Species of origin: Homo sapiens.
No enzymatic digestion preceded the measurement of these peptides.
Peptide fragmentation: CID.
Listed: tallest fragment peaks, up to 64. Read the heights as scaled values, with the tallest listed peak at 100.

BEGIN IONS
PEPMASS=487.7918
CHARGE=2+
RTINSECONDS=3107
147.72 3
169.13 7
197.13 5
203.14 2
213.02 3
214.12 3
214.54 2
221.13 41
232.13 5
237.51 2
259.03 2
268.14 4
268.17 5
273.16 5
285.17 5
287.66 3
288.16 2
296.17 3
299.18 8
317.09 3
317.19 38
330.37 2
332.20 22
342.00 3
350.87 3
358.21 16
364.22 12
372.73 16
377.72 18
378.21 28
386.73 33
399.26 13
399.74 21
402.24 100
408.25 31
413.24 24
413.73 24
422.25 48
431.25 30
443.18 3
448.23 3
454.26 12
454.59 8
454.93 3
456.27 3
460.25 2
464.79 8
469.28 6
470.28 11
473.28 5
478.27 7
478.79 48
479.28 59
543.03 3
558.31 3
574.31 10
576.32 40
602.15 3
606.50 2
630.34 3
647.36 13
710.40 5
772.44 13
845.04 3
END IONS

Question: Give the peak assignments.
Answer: 203.14 = y2 | 399.26 = y4 | 285.17 = b2 | 448.23 = b3 | 576.32 = b4 | 772.44 = b6 | 386.73 = b6++ | 422.25 = b7++ | 268.14 = b2-NH3 | 558.31 = b4-H2O | 377.72 = b6-H2O++ | 378.21 = b6-NH3++ | 413.24 = b7-H2O++ | 413.73 = b7-NH3++ | 478.79 = p-H2O++ | 479.28 = p-NH3++ | 169.13 = internal PV-CO | 197.13 = internal PV | 268.17 = internal PVA

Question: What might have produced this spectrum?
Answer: QRYKPVAL
Probability: 90%